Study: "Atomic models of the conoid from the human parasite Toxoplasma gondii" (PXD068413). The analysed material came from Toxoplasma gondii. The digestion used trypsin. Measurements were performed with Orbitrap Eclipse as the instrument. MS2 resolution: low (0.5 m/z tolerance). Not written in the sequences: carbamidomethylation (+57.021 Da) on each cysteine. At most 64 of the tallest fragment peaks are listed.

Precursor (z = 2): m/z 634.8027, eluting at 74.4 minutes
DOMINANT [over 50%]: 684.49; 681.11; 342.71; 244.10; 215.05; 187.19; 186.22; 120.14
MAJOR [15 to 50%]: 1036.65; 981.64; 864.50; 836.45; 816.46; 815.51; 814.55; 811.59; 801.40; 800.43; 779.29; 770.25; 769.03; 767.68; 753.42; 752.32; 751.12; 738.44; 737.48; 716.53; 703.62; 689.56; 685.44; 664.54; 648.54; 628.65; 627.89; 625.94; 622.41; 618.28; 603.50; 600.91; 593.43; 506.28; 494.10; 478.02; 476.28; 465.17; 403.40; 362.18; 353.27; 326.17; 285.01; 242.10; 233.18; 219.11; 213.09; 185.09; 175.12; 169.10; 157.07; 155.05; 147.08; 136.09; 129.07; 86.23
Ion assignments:
y1: 147.08
y2: 244.10
y4: 506.28
y6: 737.48
y7: 836.45
b2: 215.05
b3: 362.18
y1-H2O: 129.07
a2: 187.19
prec-H2O²⁺: 625.94
Imm-F: 120.14
Putative peptide: DVFAVCAFDPK 99%
Mods: only the fixed ones | Calculated mass: 1267.5907 Da | Precursor error: +0.1 ppm | Backbone bonds with an ion: 7 of 10 | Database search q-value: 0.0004 | From protein: Uncharacterized protein (TGME49_227060, S8G668) | Protein positions: 870-880 | Protein's organism: Toxoplasma gondii | Order not shown by the fragments: D1-V2, C6-A7, F8-D9